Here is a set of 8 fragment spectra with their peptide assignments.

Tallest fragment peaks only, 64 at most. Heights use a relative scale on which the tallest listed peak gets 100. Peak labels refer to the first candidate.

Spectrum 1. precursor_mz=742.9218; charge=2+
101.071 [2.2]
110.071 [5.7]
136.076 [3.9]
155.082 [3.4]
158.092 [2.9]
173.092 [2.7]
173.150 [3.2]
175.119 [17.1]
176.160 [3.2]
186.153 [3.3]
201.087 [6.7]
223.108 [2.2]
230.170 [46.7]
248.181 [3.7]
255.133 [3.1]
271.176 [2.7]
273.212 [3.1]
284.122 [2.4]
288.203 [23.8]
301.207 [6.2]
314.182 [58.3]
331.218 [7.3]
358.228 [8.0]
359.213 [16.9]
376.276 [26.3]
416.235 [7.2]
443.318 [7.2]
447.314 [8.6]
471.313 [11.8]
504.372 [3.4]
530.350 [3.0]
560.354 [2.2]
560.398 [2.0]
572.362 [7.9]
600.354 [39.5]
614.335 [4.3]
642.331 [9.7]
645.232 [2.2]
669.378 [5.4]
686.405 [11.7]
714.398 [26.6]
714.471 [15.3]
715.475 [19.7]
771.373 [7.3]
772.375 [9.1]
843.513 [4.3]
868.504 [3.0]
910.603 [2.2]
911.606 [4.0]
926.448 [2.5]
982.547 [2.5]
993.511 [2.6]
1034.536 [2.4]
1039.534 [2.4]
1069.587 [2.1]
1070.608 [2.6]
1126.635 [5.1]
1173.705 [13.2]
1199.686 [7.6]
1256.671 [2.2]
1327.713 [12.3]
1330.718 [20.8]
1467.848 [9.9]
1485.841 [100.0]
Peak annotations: [(376.276, "y(1)+ +K[TMT6plex]"), (447.314, "y(2)+ +A"), (560.398, "y(3)+ +L"), (714.471, "y(5)+ +PG"), (843.513, "y(6)+ +E"), (1126.635, "y(9)+ +GPE"), (359.213, "b(1)+ +[TMT6plex]-E"), (416.235, "b(2)+ +G"), (642.331, "b(4)+ +PE"), (771.373, "b(5)+ +E"), (331.218, "a(1)+"), (614.335, "a(4)+"), (230.170, "cleaved tag")]
Matches:
1. [TMT6plex]-EGPEEPGLAK[TMT6plex] [near certain, 99%]
Molecular formula: C60[13C]8H111N13[15N]2O21
Share of listed intensity explained: 24%
Bond coverage: 7 of 9
Protein: Protein FAM83H (FAM83H, Q6ZRV2)
Protein positions: 655-664
Protein's organism: Homo sapiens
Order not shown by the fragments: P3-E4, P6-G7

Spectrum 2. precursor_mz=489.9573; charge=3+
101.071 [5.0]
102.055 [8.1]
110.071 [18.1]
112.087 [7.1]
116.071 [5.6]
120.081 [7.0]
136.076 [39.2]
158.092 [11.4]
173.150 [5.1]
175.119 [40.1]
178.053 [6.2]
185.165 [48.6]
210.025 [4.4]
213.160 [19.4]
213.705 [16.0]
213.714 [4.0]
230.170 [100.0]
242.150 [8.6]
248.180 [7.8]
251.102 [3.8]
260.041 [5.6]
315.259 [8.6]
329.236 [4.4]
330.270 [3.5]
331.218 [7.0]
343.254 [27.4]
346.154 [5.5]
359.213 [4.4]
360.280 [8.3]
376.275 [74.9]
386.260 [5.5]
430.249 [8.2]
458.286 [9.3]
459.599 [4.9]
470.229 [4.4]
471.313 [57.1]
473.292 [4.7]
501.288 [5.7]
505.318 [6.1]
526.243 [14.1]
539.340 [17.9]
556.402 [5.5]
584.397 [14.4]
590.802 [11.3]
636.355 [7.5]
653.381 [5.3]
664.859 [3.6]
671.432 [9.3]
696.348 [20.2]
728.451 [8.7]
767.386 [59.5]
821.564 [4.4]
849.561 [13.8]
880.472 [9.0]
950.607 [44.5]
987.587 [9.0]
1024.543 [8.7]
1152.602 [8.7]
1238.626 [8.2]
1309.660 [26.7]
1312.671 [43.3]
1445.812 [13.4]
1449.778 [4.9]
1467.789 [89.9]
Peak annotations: [(376.275, "y(1)+ +K[TMT6plex]"), (539.340, "y(2)+ +Y"), (653.381, "y(3)+ +N"), (343.254, "b(1)+ +[TMT6plex]-I"), (471.313, "b(2)+ +Q"), (584.397, "b(3)+ +I"), (671.432, "b(4)+ +S"), (728.451, "b(5)+ +G"), (636.355, "y(3)-NH3+"), (315.259, "a(1)+"), (556.402, "a(3)+"), (101.071, "immonium Q"), (136.076, "immonium Y"), (230.170, "cleaved tag")]
Matches:
1. [TMT6plex]-IQISGSNYK[TMT6plex] [near certain, 99%]
Molecular formula: C60[13C]8H112N14[15N]2O19
Share of listed intensity explained: 35%
Bond coverage: 8 of 8
Protein: E3 ubiquitin-protein ligase XIAP (XIAP, P98170)
Protein positions: 397-405
Protein's organism: Homo sapiens
Order not shown by the fragments: none

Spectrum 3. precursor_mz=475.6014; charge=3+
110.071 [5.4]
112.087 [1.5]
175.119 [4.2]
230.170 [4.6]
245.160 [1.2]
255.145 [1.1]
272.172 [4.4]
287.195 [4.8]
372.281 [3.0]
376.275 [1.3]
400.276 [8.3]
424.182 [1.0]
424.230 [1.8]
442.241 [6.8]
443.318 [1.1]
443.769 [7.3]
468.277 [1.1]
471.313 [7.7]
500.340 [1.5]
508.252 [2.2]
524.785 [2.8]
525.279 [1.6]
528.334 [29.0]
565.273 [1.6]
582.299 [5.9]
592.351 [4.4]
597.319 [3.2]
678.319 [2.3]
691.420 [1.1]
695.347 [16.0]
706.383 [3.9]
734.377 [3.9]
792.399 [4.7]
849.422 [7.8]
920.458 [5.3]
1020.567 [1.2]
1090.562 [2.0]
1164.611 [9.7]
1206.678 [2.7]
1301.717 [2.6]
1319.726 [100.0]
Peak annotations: [(376.275, "y(1)+ +K[TMT6plex]"), (592.351, "y(3)+ +SE"), (691.420, "y(4)+ +V"), (468.277, "b(2)+ +[TMT6plex]-TH"), (597.319, "b(3)+ +E"), (734.377, "b(4)+ +H"), (706.383, "a(4)+"), (110.071, "immonium H"), (230.170, "cleaved tag")]
Matches:
1. [TMT6plex]-THEHVSEK[TMT6plex] [very likely, 90%]
Molecular formula: C56[13C]8H103N15[15N]2O19
Share of listed intensity explained: 10%
Bond coverage: 5 of 7
Protein: Isoform 5 of Calpastatin (CAST, P20810-5)
Protein positions: 23-30
Protein's organism: Homo sapiens
Order not shown by the fragments: T1-H2, S6-E7

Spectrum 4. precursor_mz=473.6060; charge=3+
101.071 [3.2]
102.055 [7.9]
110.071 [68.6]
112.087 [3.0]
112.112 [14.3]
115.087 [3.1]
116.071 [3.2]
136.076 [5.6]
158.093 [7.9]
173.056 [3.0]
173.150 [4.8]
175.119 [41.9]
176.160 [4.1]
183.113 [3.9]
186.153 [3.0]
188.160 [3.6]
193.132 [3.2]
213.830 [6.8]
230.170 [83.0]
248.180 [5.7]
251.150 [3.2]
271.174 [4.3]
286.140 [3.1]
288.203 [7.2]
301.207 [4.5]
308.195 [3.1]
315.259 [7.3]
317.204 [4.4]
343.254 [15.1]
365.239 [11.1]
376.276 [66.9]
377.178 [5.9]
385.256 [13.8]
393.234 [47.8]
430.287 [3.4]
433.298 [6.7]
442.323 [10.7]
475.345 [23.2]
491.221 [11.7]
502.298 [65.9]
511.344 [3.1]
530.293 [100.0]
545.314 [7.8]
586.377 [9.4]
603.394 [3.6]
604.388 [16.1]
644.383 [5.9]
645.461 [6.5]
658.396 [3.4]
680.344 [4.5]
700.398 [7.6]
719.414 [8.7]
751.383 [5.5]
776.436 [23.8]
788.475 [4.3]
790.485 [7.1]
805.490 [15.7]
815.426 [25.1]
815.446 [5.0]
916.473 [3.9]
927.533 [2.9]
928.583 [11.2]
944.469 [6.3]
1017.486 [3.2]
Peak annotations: [(376.276, "y(1)+ +K[TMT6plex]"), (475.345, "y(2)+ +V"), (604.388, "y(3)+ +E"), (719.414, "y(4)+ +D"), (776.436, "y(5)+ +G"), (393.234, "b(1)+ +[TMT6plex]-Y"), (530.293, "b(2)+ +H"), (700.398, "b(4)+ +IG"), (815.426, "b(5)+ +D"), (944.469, "b(6)+ +E"), (586.377, "y(3)-H2O+"), (365.239, "a(1)+"), (502.298, "a(2)+"), (916.473, "a(6)+"), (173.056, "int GD"), (251.150, "int HI"), (286.140, "int IGD"), (102.055, "immonium E"), (110.071, "immonium H"), (136.076, "immonium Y"), (230.170, "cleaved tag")]
Matches:
1. [TMT6plex]-YHIGDEVK[TMT6plex] [near certain, 99%]
Molecular formula: C59[13C]8H105N13[15N]2O18
Share of listed intensity explained: 66%
Bond coverage: 7 of 7
Protein: Protein RRP5 homolog (PDCD11, Q14690)
Protein positions: 497-504
Protein's organism: Homo sapiens
Order not shown by the fragments: none

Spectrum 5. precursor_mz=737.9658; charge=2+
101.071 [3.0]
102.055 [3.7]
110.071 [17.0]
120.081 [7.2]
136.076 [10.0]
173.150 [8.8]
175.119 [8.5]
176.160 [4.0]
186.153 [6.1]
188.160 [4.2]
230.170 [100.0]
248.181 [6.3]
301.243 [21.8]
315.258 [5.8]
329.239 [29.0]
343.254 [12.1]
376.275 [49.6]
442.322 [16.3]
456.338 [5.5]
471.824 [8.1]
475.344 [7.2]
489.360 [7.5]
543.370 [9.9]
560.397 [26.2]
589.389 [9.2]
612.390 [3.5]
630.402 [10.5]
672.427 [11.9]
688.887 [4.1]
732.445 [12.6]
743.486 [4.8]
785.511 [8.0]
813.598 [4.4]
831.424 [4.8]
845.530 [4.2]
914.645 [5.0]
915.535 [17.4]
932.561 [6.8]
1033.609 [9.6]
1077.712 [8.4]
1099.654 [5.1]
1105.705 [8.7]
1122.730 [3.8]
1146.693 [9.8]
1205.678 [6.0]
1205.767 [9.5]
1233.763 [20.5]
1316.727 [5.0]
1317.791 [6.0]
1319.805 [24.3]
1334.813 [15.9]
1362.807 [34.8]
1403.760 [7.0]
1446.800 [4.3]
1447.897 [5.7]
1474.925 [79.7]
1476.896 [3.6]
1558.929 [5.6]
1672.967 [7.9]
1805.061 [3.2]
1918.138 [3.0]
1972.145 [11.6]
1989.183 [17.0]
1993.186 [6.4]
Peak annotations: [(376.275, "y(1)+ +K[TMT6plex]"), (489.360, "y(2)+ +I"), (560.397, "y(3)+ +A"), (732.445, "y(5)+ +GD"), (845.530, "y(6)+ +L"), (932.561, "y(7)+ +S"), (1033.609, "y(8)+ +T"), (1146.693, "y(9)+ +L"), (329.239, "b(1)+ +[TMT6plex]-V"), (442.322, "b(2)+ +L"), (543.370, "b(3)+ +T"), (630.402, "b(4)+ +S"), (743.486, "b(5)+ +L"), (915.535, "b(7)+ +GD"), (1099.654, "b(9)+ +AI"), (612.390, "b(4)-H2O+"), (301.243, "a(1)+"), (1474.925, "precursor+"), (230.170, "cleaved tag")]
Matches:
1. [TMT6plex]-VLTSLGDAIK[TMT6plex] [near certain, 99%]
Molecular formula: C61[13C]8H121N13[15N]2O19
Share of listed intensity explained: 53%
Bond coverage: 8 of 9
Protein: Hemoglobin subunit gamma-2 (HBG2, P69892)
Protein positions: 68-77
Protein's organism: Homo sapiens
Order not shown by the fragments: G6-D7

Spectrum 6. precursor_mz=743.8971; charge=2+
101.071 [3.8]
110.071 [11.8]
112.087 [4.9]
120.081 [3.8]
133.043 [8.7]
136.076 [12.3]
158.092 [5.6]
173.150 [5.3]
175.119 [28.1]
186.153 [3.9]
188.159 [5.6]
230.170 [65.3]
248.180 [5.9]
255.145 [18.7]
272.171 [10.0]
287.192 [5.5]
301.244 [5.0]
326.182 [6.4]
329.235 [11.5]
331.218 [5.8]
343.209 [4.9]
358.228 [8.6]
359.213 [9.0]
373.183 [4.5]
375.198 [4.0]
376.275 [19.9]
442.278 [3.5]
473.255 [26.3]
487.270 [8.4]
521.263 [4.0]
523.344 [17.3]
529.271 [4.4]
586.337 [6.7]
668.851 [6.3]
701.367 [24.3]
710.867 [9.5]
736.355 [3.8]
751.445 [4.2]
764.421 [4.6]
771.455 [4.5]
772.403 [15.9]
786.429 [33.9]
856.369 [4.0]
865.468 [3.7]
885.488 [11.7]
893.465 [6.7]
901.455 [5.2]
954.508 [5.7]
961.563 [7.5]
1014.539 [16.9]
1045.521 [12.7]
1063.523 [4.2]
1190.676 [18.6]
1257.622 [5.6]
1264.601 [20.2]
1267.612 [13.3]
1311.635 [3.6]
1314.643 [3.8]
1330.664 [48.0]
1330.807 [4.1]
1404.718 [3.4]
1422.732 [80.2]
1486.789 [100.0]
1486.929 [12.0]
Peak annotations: [(175.119, "y(1)+ +R"), (272.171, "y(2)+ +P"), (343.209, "y(3)+ +A"), (442.278, "y(4)+ +V"), (786.429, "y(7)+ +ALC[Carbamidomethyl]"), (901.455, "y(8)+ +D"), (1014.539, "y(9)+ +I"), (287.192, "b(1)+ +[TMT6plex]-G"), (358.228, "b(2)+ +A"), (473.255, "b(3)+ +D"), (586.337, "b(4)+ +I"), (701.367, "b(5)+ +D"), (772.403, "b(6)+ +A"), (885.488, "b(7)+ +L"), (1045.521, "b(8)+ +C[Carbamidomethyl]"), (158.092, "y(1)-NH3+"), (255.145, "y(2)-NH3+"), (326.182, "y(3)-NH3+"), (1486.789, "precursor+"), (112.087, "immonium R-NH3"), (133.043, "immonium C(cam)"), (230.170, "cleaved tag")]
Matches:
1. [TMT6plex]-GADIDALC[Carbamidomethyl]VAPR [near certain, 99%]
Molecular formula: C60[13C]4H108N17[15N]O20S
Share of listed intensity explained: 50%
Bond coverage: 11 of 11
Order not shown by the fragments: none

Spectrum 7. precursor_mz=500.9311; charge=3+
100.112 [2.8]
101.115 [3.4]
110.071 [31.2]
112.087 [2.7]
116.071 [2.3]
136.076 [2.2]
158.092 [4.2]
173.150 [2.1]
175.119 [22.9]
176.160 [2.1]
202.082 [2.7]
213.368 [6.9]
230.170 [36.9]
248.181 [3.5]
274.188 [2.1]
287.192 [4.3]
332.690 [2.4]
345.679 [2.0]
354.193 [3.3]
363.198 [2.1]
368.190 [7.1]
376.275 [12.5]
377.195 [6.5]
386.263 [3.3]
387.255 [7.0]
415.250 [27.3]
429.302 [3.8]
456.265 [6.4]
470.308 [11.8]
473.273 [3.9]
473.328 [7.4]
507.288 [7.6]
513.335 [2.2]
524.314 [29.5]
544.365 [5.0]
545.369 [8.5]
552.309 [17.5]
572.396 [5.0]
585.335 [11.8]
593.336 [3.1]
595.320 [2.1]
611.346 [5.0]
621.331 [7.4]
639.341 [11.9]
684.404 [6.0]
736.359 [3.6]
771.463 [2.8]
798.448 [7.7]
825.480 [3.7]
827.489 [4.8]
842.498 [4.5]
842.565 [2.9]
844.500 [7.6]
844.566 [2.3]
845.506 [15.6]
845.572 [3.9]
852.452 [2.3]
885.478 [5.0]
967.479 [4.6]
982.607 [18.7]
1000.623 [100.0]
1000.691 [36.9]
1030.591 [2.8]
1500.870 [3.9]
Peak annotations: [(175.119, "y(1)+ +R"), (274.188, "y(2)+ +V"), (287.192, "b(1)+ +[TMT6plex]-G"), (415.250, "b(2)+ +Q"), (552.309, "b(3)+ +H"), (639.341, "b(4)+ +S"), (377.195, "b(5)++ +N"), (852.452, "b(6)+ +V"), (967.479, "b(7)+ +D"), (158.092, "y(1)-NH3+"), (470.308, "y(4)-CH4SO+"), (585.335, "y(5)-CH4SO+"), (684.404, "y(6)-CH4SO+"), (798.448, "y(7)-CH4SO+"), (885.478, "y(8)-CH4SO+"), (621.331, "b(4)-H2O+"), (736.359, "b(5)-NH3+"), (368.190, "b(5)-H2O++"), (387.255, "a(2)+"), (524.314, "a(3)+"), (611.346, "a(4)+"), (110.071, "immonium H"), (112.087, "immonium R-NH3"), (230.170, "cleaved tag")]
Matches:
1. [TMT6plex]-GQHSNVDM[Oxidation]LVR [near certain, 99%]
Molecular formula: C59[13C]4H106N19[15N]O20S
Share of listed intensity explained: 46%
Bond coverage: 9 of 10
Protein: 4'-phosphopantetheine phosphatase (PANK4, Q9NVE7)
Protein positions: 245-255
Protein's organism: Homo sapiens
Order not shown by the fragments: M8-L9

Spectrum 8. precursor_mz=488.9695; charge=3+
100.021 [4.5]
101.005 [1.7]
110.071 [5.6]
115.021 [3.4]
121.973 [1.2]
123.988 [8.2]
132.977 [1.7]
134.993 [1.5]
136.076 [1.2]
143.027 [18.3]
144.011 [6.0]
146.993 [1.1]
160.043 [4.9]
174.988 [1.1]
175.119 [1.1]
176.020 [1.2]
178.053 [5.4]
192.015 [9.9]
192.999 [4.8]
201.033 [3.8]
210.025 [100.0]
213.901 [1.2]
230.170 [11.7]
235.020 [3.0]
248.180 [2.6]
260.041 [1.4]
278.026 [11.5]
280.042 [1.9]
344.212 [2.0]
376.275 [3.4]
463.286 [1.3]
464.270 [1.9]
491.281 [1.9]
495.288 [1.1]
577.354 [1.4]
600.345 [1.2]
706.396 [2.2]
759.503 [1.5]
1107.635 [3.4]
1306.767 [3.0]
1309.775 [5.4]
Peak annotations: [(376.275, "y(1)+ +K[TMT6plex]"), (759.503, "y(4)+ +INR"), (464.270, "b(2)+ +[TMT6plex]-AY"), (577.354, "b(3)+ +I"), (706.396, "b(4)+ +E"), (136.076, "immonium Y"), (230.170, "cleaved tag")]
Matches:
1. [TMT6plex]-AYIEINRK[TMT6plex] [very likely, 90%]
Molecular formula: C61[13C]8H115N15[15N]2O17
Share of listed intensity explained: 9%
Bond coverage: 4 of 7
Protein: Zinc finger protein 638 (ZNF638, Q14966)
Protein positions: 944-951
Protein's organism: Homo sapiens
Order not shown by the fragments: A1-Y2, I5-R7

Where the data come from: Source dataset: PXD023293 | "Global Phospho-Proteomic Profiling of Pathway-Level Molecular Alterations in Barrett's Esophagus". The sample comes from Homo sapiens. Protein digestion was performed with trypsin. Which instrument? Q Exactive HF-X. The peak lists were processed by MaxQuant, which moves fragments of known charge to their 1+ m/z.